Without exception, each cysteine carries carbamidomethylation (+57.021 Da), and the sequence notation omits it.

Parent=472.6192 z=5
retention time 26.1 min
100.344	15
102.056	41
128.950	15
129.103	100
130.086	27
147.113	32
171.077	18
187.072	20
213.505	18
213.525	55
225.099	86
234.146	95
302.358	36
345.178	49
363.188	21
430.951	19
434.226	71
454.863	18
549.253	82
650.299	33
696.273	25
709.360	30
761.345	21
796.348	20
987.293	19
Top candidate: SHNDNQKPKEDVESTTDAESK
How sure: 90%
Modified residues: none
Monoisotopic mass: 2358.0571 Da
Bonds covered: 9 of 20
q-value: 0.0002
Residues whose order the peaks leave open: S1-H2, N3-Q6, K7-E13, S14-T15
Fragment ions: [(147.11, "y1"), (234.15, "y2"), (363.19, "y3"), (434.23, "y4"), (549.25, "y5"), (650.30, "y6"), (225.10, "b2"), (696.27, "b6"), (761.35, "b13++"), (129.10, "y1-H2O"), (130.09, "y1-NH3"), (345.18, "y3-H2O"), (796.35, "b14-NH3++"), (187.07, "int(DA)"), (102.06, "immonium E")]

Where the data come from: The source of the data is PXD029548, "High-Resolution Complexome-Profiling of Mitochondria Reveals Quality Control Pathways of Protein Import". Organism: Saccharomyces cerevisiae. The sample: material: isolated mitochondria; extract: digitonin-solubilised protein complexes, blue native gel slice; fraction: gel slice 113. Digestion of the proteins employed trypsin. The peptides were measured on Orbitrap Exploris 480.